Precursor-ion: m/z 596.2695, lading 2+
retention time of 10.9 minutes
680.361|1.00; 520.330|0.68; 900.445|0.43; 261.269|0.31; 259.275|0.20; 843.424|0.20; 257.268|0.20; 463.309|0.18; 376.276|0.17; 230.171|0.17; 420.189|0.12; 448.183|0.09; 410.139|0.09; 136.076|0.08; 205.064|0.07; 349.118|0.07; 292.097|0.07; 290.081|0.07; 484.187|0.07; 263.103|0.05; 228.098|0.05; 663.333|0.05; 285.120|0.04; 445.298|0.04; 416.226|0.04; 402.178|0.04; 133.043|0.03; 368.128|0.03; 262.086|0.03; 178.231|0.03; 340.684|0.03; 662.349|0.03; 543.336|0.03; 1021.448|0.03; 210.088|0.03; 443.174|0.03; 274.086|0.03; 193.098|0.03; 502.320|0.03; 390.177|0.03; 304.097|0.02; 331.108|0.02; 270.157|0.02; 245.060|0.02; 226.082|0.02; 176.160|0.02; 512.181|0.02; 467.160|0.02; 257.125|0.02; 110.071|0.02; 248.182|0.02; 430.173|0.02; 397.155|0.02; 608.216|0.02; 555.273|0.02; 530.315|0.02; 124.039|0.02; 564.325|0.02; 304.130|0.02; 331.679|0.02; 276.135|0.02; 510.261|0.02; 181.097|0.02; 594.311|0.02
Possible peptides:
#1 SGM[+15.9949]GYC[+57.0215]GSK[+229.1629] (0.99)
Modified residues: oxidation on M3, carbamidomethylation on C6 and a TMT 6/10/11-plex tag on K9
Molecular formula: C45[13C]4H79N12[15N]O17S2
Monoisotopic mass: 1190.5263 Da
Explained intensity: 69%
Bonds covered: 6 of 8
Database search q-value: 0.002
Taxon: Bacillus subtilis
Fragment annotation:
680.361|1.00 (y4+); 520.330|0.68 (y3+); 900.445|0.43 (y6+); 261.269|0.31 (none); 259.275|0.20 (none); 843.424|0.20 (y5+); 257.268|0.20 (none); 463.309|0.18 (y2+); 376.276|0.17 (y1+); 230.171|0.17 (tag ion); 420.189|0.12 (none); 448.183|0.09 (b5-CH4SO+); 410.139|0.09 (none); 136.076|0.08 (immonium Y); 205.064|0.07 (int. GM[+15.9949]); 349.118|0.07 (b4+); 292.097|0.07 (b3+); 290.081|0.07 (none); 484.187|0.07 (a5+); 263.103|0.05 (none); 228.098|0.05 (b3-CH4SO+); 663.333|0.05 (y4-NH3+); 285.120|0.04 (b4-CH4SO+); 445.298|0.04 (y2-H2O+); 416.226|0.04 (none); 402.178|0.04 (none); 133.043|0.03 (immonium C(cam)); 368.128|0.03 (int. M[+15.9949]GY); 262.086|0.03 (int. GM[+15.9949]G); 178.231|0.03 (none); 340.684|0.03 (y4++); 662.349|0.03 (y4-H2O+); 543.336|0.03 (none); 1021.448|0.03 (none); 210.088|0.03 (none); 443.174|0.03 (none); 274.086|0.03 (b3-H2O+); 193.098|0.03 (none); 502.320|0.03 (y3-H2O+); 390.177|0.03 (none); 304.097|0.02 (none); 331.108|0.02 (b4-H2O+); 270.157|0.02 (none); 245.060|0.02 (none); 226.082|0.02 (none); 176.160|0.02 (none); 512.181|0.02 (b5+); 467.160|0.02 (none); 257.125|0.02 (none); 110.071|0.02 (none); 248.182|0.02 (none); 430.173|0.02 (none); 397.155|0.02 (none); 608.216|0.02 (b6-CH4SO+); 555.273|0.02 (none); 530.315|0.02 (none); 124.039|0.02 (none); 564.325|0.02 (none); 304.130|0.02 (none); 331.679|0.02 (y4-H2O++); 276.135|0.02 (none); 510.261|0.02 (none); 181.097|0.02 (none); 594.311|0.02 (none)

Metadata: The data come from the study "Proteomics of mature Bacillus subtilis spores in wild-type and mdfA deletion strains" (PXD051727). organism=Bacillus subtilis PY79. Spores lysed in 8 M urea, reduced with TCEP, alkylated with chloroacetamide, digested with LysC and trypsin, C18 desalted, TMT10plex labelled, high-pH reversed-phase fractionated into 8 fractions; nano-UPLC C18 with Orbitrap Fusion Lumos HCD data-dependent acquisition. Recorded for this sample: strain: PY79; material: mature spores; extract: high pH reversed-phase peptide fraction; fraction: 2. The protease here was trypsin.